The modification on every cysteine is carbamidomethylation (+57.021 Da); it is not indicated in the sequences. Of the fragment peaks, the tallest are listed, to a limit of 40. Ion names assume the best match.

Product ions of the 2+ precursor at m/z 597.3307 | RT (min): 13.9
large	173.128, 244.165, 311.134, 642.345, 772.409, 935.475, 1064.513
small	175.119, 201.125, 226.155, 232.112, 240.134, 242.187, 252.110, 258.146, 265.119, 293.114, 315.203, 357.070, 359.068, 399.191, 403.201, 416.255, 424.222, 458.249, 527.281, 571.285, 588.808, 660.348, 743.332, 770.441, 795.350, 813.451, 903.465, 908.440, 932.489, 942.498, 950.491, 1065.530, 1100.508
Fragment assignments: {"226.16": "y2-H2O", "242.19": "LK internal", "244.17": "y2", "311.13": "b3", "315.20": "y3", "416.26": "y4", "424.22": "b4", "527.28": "y5-H2O", "642.35": "y6", "770.44": "y7", "932.49": "b9-H2O", "950.49": "b9"}
Suggested sequence: [Gln->pyro-Glu]-QAQLKPETAPK
Chance of being right: 99%
Calculated mass: 1192.6452 Da; Precursor error: +1.4 ppm; Explained intensity: 47%; Bonds covered: 6 of 10; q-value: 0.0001; From protein: Cyanate hydratase (LOC104230366, A0A1U7X3L0); Protein positions: 43-53; Neutral mass: 1192.647 Da; Residues the ladder does not order: Q1-Q3, P6-E7, P10-K11

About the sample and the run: The sample was obtained from Nicotiana benthamiana. Sample conditions: material: leaf; treatment: biotin labelling; extract: streptavidin enrichment of biotinylated proteins. The peptides come from proteins digested with trypsin. These are HCD spectra acquired on Q Exactive.